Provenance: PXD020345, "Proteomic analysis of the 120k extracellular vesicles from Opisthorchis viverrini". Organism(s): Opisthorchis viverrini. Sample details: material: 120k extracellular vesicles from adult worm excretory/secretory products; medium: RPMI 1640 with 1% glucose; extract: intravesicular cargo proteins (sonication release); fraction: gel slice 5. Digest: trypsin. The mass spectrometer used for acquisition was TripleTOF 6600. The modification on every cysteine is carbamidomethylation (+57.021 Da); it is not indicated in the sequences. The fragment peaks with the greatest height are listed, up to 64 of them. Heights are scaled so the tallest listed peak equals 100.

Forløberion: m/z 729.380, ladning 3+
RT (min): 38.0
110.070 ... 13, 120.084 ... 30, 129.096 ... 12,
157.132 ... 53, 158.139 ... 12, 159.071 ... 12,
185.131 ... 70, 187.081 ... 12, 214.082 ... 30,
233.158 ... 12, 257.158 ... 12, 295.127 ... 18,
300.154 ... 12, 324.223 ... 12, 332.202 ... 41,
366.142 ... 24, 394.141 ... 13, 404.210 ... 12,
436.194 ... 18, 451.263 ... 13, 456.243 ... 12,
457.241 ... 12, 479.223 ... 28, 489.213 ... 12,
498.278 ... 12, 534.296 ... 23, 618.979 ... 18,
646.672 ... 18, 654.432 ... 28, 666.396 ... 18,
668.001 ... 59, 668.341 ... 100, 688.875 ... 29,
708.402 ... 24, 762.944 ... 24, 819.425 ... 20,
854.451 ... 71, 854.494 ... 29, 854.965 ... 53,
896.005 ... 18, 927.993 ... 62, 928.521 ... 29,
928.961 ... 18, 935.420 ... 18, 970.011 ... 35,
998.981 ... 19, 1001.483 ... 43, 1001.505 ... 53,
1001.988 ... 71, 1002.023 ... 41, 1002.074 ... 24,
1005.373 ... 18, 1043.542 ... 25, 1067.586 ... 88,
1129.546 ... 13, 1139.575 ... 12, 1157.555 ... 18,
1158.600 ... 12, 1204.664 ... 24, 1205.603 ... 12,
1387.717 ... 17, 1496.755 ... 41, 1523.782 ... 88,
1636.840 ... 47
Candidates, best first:
1. AIFM[Oxidation]ALFTAHPEYIGLFTK | good
Formula: C106H156N22O26S | Monoisotopic mass: 2185.1282 Da | Bond coverage: 9 of 18 | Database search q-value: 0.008 | From protein: Globin (X801_09534, A0A1S8WJQ1) | Protein's organism: Opisthorchis viverrini | Precursor neutral mass: 2185.118 Da | Order not fixed by the main ion series: A1-I2, T8-A9, P11-F17, T18-K19
Peak identities:
110.070 ... 13 [Imm-H], 120.084 ... 30 [Imm-F], 129.096 ... 12 [?],
157.132 ... 53 [a2+], 158.139 ... 12 [?], 159.071 ... 12 [?],
185.131 ... 70 [b2+], 187.081 ... 12 [?], 214.082 ... 30 [?],
233.158 ... 12 [?], 257.158 ... 12 [?], 295.127 ... 18 [?],
300.154 ... 12 [?], 324.223 ... 12 [?], 332.202 ... 41 [b3+],
366.142 ... 24 [?], 394.141 ... 13 [?], 404.210 ... 12 [?],
436.194 ... 18 [?], 451.263 ... 13 [?], 456.243 ... 12 [?],
457.241 ... 12 [?], 479.223 ... 28 [b4+], 489.213 ... 12 [?],
498.278 ... 12 [?], 534.296 ... 23 [y9++], 618.979 ... 18 [?],
646.672 ... 18 [?], 654.432 ... 28 [?], 666.396 ... 18 [?],
668.001 ... 59 [?], 668.341 ... 100 [?], 688.875 ... 29 [y12++],
708.402 ... 24 [?], 762.944 ... 24 [?], 819.425 ... 20 [?],
854.451 ... 71 [y15++], 854.494 ... 29 [?], 854.965 ... 53 [y15++ iso1],
896.005 ... 18 [?], 927.993 ... 62 [y16++], 928.521 ... 29 [?],
928.961 ... 18 [?], 935.420 ... 18 [?], 970.011 ... 35 [b17++],
998.981 ... 19 [?], 1001.483 ... 43 [?], 1001.505 ... 53 [y17++],
1001.988 ... 71 [?], 1002.023 ... 41 [y17++ iso1], 1002.074 ... 24 [?],
1005.373 ... 18 [?], 1043.542 ... 25 [?], 1067.586 ... 88 [y9+],
1129.546 ... 13 [?], 1139.575 ... 12 [?], 1157.555 ... 18 [?],
1158.600 ... 12 [?], 1204.664 ... 24 [y10+], 1205.603 ... 12 [?],
1387.717 ... 17 [?], 1496.755 ... 41 [?], 1523.782 ... 88 [y13+],
1636.840 ... 47 [y14+]